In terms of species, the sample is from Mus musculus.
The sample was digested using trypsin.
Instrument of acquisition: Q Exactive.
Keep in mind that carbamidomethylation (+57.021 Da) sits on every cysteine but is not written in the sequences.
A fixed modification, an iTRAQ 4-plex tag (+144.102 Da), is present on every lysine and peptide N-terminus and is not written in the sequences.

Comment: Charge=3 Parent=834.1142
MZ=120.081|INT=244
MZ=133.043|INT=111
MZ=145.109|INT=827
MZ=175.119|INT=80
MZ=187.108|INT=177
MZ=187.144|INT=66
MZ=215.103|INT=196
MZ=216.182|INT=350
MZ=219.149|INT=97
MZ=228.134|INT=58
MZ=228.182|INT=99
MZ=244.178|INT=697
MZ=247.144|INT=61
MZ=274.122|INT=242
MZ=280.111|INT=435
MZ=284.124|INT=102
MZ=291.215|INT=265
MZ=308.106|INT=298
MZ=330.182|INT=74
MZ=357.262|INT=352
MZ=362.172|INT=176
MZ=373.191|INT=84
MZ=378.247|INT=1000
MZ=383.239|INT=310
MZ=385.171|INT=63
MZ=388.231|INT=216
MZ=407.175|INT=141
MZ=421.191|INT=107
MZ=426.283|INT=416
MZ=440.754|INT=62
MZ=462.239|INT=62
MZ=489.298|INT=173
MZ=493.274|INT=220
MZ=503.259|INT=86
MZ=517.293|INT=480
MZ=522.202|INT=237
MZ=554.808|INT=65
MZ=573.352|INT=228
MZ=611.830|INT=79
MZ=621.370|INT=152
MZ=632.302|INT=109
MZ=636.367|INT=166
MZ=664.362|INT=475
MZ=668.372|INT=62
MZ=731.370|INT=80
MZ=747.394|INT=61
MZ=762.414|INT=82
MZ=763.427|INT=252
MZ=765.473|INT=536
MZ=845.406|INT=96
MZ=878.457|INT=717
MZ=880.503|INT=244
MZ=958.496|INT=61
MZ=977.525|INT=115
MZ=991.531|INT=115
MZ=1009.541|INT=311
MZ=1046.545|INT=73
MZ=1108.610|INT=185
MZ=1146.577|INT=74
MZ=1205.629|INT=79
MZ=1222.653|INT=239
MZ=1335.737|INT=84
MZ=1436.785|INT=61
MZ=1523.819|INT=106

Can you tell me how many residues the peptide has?
18 residues.

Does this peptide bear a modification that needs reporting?
No modification to report.

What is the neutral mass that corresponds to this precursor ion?
2499.321 Da. Working: subtract the proton mass 1.00728 from the m/z, then multiply by 3.

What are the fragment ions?
120.08 (Imm-F), 133.04 (Imm-C(cam)), 145.11 (cleaved tag), 187.11 (internal VS), 215.10 (internal VD), 216.18 (a1), 228.13 (internal LN), 244.18 (b1), 247.14 (y3++), 274.12 (internal IC), 280.11 (internal CF-CO), 291.22 (y1), 308.11 (internal CF), 357.26 (b2), 362.17 (internal FVD), 378.25 (y2), 383.24 (y4++), 388.23 (internal DK), 407.18 (internal CFV), 421.19 (internal ICF), 440.75 (y5++), 489.30 (a3), 493.27 (y3), 503.26 (internal DKD), 517.29 (b3), 522.20 (internal CFVD), 554.81 (y7++), 611.83 (y8++), 632.30 (internal EDKD), 636.37 (a4), 664.36 (b4), 668.37 (y9++), 762.41 (y11++), 763.43 (b5), 765.47 (y4), 878.46 (b6), 880.50 (y5), 977.53 (b7), 991.53 (y6-H2O), 1009.54 (y6), 1046.55 (b8-H2O), 1108.61 (y7), 1205.63 (y8-NH3), 1222.65 (y8), 1335.74 (y9), 1436.79 (y10), 1523.82 (y11)

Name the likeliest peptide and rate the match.
VICFVDVSTLNVEDKDSK - secure